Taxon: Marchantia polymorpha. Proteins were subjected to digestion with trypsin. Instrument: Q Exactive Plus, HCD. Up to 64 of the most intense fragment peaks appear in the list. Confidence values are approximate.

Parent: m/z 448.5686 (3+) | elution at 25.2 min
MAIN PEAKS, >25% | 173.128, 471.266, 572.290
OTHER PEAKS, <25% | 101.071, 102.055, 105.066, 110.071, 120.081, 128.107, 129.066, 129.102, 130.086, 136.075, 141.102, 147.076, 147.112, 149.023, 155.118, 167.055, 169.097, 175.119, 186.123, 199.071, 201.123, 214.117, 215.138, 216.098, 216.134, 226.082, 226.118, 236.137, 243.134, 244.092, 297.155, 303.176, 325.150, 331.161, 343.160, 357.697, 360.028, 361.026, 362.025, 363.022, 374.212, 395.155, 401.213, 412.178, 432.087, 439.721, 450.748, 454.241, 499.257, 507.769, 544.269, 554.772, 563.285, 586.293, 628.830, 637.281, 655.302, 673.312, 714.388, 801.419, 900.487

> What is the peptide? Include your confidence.
SIENVSKDPAQR
Est. probability: 0.99

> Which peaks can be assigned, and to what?
175.119  y1
303.176  y2
374.212  y3
471.266  y4
236.137  y4 2+
586.293  y5
714.388  y6
357.697  y6 2+
801.419  y7
401.213  y7 2+
900.487  y8
450.748  y8 2+
507.769  y9 2+
572.290  y10 2+
628.830  y11 2+
201.123  b2
454.241  y4-NH3
499.257  y9-NH3 2+
563.285  y10-H2O 2+
173.128  a2
141.102  internal-PA-CO
169.097  internal-PA
186.123  internal-NV-CO
214.117  internal-NV
215.138  internal-IE-CO
216.098  internal-EN-CO
216.134  internal-SK
226.082  internal-EN-H2O
243.134  internal-IE
244.092  internal-EN
297.155  internal-PAQ
325.150  internal-ENV-H2O
331.161  internal-SKD
343.160  internal-ENV
101.071  immonium Q
102.055  immonium E

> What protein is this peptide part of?
GRIP domain-containing protein (AXG93_2018s1580, A0A176WEH2), residues 390 to 401 (other genes whose proteins hold it: 1).

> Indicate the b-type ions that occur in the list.
b2.

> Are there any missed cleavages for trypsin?
The count is 1, after K7.

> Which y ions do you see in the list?
y1, y2, y3, y4, y5, y6, y7, y8, y9, y10 and y11.